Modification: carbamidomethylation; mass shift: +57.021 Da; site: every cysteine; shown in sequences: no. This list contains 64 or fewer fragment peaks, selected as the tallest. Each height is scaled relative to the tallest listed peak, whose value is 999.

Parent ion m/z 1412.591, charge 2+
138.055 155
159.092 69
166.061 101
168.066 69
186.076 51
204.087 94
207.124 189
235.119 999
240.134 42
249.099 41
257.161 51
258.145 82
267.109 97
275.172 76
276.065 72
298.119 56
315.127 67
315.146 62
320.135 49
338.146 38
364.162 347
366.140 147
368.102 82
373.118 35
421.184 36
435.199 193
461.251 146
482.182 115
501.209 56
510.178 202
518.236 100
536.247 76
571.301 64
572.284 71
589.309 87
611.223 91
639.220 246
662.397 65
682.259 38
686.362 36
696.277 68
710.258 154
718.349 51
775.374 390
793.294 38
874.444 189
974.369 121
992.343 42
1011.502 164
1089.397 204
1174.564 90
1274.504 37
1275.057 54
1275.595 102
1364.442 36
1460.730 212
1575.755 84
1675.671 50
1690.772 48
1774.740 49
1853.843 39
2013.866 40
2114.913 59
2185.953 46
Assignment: CDPHEATCYDDGKTYHVGEQWQK
Confidence: 0.99
Modified residues: only the fixed ones; Calculated monoisotopic mass: 2823.1653 Da; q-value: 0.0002; Source protein: Fibronectin (FN1, Q28377); Measured neutral mass: 2823.167 Da; Stretches of unproven order: C1-D2, G12-T14, Q22-K23
Assignments:
int(PH) 235.12
y6 775.37
int(PHE) 364.16
b5 639.22
y12 1460.73
b4 510.18
int(PHEA) 435.20
y7 874.44
int(PH-CO) 207.12
y8 1011.50
b6 710.26
y3 461.25
a4 482.18
int(HE) 267.11
a5 611.22
y9 1174.56
y4 589.31
y13 1575.76
y2-NH3 258.15
y2 275.17
int(PHEAT) 536.25
b2 276.07
y4-NH3 572.28
imm(W) 159.09
int(PHEATC) 696.28
int(GEQ) 315.13
y4-H2O 571.30
int(QW) 315.15
y17 2114.91
int(GEQW) 501.21
y21^2+ 1275.06
y5 718.35
y2-H2O 257.16
int(HEA-H2O) 320.14
y14 1690.77
y18 2185.95
int(HE-H2O) 249.10
y16 2013.87
y15 1853.84
b7-H2O 793.29
a6 682.26
int(HEA) 338.15
b11 1364.44
b3 373.12

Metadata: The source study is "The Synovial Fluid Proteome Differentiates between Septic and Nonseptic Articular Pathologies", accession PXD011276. The specimen is from Equus caballus. Sample details: material: synovial fluid; health: osteochondrosis; extract: ProteoMiner low-abundance protein enrichment, on-bead tryptic digest. The protein sample was treated with trypsin for digestion. Instrument of acquisition: Q Exactive.